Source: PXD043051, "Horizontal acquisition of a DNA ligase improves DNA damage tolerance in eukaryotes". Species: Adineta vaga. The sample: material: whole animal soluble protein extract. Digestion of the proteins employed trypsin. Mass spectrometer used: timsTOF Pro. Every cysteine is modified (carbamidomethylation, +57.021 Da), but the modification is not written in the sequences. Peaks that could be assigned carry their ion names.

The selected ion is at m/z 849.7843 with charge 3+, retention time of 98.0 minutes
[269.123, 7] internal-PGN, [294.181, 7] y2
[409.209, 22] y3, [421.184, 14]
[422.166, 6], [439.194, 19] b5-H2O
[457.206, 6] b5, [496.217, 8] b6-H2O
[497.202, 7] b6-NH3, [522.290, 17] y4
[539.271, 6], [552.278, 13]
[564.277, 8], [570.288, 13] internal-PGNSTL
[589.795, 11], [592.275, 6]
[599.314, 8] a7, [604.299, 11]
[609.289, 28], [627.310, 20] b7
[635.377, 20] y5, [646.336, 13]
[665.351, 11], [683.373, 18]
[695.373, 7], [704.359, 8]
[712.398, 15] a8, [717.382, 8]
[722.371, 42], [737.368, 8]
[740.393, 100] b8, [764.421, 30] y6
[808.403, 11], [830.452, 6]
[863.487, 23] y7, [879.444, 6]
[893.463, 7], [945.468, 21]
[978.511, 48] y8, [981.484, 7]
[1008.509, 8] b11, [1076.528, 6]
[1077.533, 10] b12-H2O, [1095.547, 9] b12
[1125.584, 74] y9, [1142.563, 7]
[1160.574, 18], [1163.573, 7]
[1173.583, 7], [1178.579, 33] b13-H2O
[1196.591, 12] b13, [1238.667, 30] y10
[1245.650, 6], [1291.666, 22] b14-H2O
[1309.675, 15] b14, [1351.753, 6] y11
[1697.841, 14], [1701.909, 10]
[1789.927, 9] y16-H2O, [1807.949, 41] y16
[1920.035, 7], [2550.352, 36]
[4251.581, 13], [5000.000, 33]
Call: EGVGNGLIPGNSTLIFDVELLDFK
Match probability: 0.50
Not ruled out: EGVGNGLIPGNSTLLFDVELLDFK [0.50]